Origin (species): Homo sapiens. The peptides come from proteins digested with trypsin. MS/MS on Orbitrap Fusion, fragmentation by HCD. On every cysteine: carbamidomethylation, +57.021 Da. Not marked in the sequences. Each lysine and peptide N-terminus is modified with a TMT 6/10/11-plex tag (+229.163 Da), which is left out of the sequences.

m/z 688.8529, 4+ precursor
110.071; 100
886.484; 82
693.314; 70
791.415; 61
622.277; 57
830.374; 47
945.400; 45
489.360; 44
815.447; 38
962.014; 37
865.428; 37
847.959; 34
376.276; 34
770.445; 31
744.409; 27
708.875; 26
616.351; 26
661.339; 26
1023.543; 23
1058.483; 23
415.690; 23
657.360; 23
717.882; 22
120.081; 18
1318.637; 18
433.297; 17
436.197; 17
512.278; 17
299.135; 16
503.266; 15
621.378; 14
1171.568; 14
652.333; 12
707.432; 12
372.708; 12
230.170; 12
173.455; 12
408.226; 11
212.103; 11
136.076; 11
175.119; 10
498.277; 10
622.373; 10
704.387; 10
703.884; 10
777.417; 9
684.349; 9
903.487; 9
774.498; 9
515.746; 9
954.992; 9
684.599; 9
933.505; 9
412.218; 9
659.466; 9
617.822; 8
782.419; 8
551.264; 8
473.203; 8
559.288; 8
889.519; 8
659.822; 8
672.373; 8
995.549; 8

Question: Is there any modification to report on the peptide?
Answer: Modifications to report: none.

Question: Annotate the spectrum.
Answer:
m/z 175.119: y1
m/z 436.197: y3
m/z 622.277: y4
m/z 693.314: y5
m/z 830.374: y6
m/z 415.690: y6 2+
m/z 945.400: y7
m/z 473.203: y7 2+
m/z 1058.483: y8
m/z 1171.568: y9
m/z 1318.637: y10
m/z 659.822: y10 2+
m/z 865.428: y14 2+
m/z 503.266: b3
m/z 616.351: b4
m/z 744.409: b5
m/z 815.447: b6
m/z 886.484: b7
m/z 1023.543: b8
m/z 512.278: b8 2+
m/z 617.822: b10 2+
m/z 661.339: b11 2+
m/z 717.882: b12 2+
m/z 791.415: b13 2+
m/z 847.959: b14 2+
m/z 962.014: b16 2+
m/z 652.333: b11-H2O 2+
m/z 708.875: b12-H2O 2+
m/z 995.549: a8
m/z 684.349: prec-H2O 4+
m/z 684.599: prec-NH3 4+
m/z 212.103: internal PN
m/z 299.135: internal PNS
m/z 412.218: internal PNSI
m/z 559.288: internal PNSIF
m/z 672.373: internal PNSIFL
m/z 110.071: imm. H
m/z 120.081: imm. F
m/z 230.170: whole tag

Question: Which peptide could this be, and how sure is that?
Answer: ESGLQAAHPNSIFLIDHAWTCR - 99%

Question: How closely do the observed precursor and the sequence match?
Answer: Error in ppm: +2.6 (calculated m/z 688.8511).